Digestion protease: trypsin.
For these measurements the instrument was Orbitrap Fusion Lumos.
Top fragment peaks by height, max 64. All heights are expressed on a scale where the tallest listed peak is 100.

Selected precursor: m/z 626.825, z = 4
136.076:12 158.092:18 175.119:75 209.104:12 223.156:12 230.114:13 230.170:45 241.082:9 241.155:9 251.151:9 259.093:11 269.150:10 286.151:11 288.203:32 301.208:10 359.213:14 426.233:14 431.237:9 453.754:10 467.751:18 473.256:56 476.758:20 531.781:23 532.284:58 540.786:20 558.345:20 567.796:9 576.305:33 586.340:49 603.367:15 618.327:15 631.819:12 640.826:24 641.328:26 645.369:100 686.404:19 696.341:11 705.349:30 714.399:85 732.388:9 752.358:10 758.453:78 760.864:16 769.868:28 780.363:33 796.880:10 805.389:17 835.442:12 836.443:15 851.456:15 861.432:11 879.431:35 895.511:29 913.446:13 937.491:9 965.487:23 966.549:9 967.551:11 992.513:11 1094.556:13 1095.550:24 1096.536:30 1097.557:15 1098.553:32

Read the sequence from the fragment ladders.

Neutral precursor mass: 2503.271 Da, from m/z 626.825 at charge 4+.

y ions read from the C-terminal end; the starting point is water plus a proton (19.018):
y1 175.119: +156.101 = R
y3 431.237: +256.118 = tentatively Q + Q
y4 532.284: +101.047 = T
y5 645.369: +113.085 = L/I
y6 758.453: +113.084 = L/I
y7 895.511: +137.058 = H
y8 966.549: +71.038 = A
From: last y ion; to: whole peptide (MH+); difference: 1537.73 = a gap, left open

Here is the b series, read from the N-terminus and starting from a proton (1.007):
b1 359.213: +358.206 = E with the terminal +229.16
b2 473.256: +114.043 = N
b3 586.340: +113.084 = L/I
b4 714.399: +128.059 = Q
b5 851.456: +137.057 = H

From b 851.456, y 966.549 and the neutral mass: 687.28 = a gap, left open

Reading, N- to C-terminus: [TMT6plex]-ENLQH(687.28 Da)AHLLT(256.118 Da)R (unresolved stretches are given as masses). L stands for leucine or isoleucine, which have the same mass.

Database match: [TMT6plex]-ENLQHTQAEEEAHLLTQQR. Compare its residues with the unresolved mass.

Gap 687.28 -> TQAEEE (687.271)
Gap 256.118 -> QQ (256.117)
The peptide's calculated mass is 2503.262 Da.

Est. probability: 99%
Fragment ions: 158.092 = y1-NH3, 175.119 = y1, 209.104 = internal AH, 223.156 = internal HL-CO, 230.114 = internal TQ, 230.170 = cleaved tag, 241.082 = internal EE-H2O, 251.151 = internal HL, 259.093 = internal EE, 286.151 = y2-NH3, 359.213 = b1, 426.233 = b5++, 431.237 = y3, 467.751 = b6-H2O++, 473.256 = b2, 476.758 = b6++, 531.781 = b7-H2O++, 532.284 = y4, 540.786 = b7++, 558.345 = a3, 567.796 = b8-NH3++, 576.305 = b8++, 586.340 = b3, 631.819 = b9-H2O++, 640.826 = b9++, 641.328 = b9++ 13C, 645.369 = y5, 686.404 = a4, 696.341 = b10-H2O++, 705.349 = b10++, 714.399 = b4, 758.453 = y6, 760.864 = b11-H2O++, 769.868 = b11++, 796.880 = b12-NH3++, 805.389 = b12++, 851.456 = b5, 895.511 = y7, 966.549 = y8